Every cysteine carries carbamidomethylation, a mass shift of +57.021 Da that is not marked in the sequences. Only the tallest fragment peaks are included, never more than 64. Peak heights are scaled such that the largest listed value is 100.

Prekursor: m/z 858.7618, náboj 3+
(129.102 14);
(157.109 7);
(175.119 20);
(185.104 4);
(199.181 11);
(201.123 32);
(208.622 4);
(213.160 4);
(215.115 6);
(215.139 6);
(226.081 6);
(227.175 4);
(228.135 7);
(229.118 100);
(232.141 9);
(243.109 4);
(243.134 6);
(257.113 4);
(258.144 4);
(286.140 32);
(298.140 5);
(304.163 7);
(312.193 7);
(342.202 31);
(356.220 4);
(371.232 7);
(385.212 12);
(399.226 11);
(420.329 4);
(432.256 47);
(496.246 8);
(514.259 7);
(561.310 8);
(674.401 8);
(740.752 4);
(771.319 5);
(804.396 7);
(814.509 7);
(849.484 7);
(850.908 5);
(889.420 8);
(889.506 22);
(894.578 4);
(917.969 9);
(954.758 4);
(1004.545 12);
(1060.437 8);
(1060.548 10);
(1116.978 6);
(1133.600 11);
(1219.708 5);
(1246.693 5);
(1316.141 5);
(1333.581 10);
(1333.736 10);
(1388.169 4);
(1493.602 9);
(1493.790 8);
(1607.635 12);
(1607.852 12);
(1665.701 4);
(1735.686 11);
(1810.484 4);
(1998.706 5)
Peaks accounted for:
y1	175.12
y2	304.16
y3	432.26
b2	229.12
b3	342.20
y1-H2O	157.11
a2	201.12
int LGD	286.14
int ELL	356.22
int LLGD	399.23
Putative IDs:
1. VELLGDIVQNCSLEDSQIEKER (0.90)
Formula: C107H180N30O41S | Precursor error: -0.3 ppm | Intensity explained: 42% | Bond coverage: 5 of 21 | Protein match: Cytochrome b-c1 complex subunit 1, mitochondrial (UQCRC1, P31930) | Neutral mass: 2573.264 Da

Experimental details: In terms of species, the sample is from Homo sapiens. Experimental condition: clinical group: histologically normal; time: adult; material: frontal cortex; extract: basic reversed-phase peptide fractionation; method: basic reversed-phase fractionation, LTQ Orbitrap Elite; fraction: 15. Note that fragmentation was by HCD.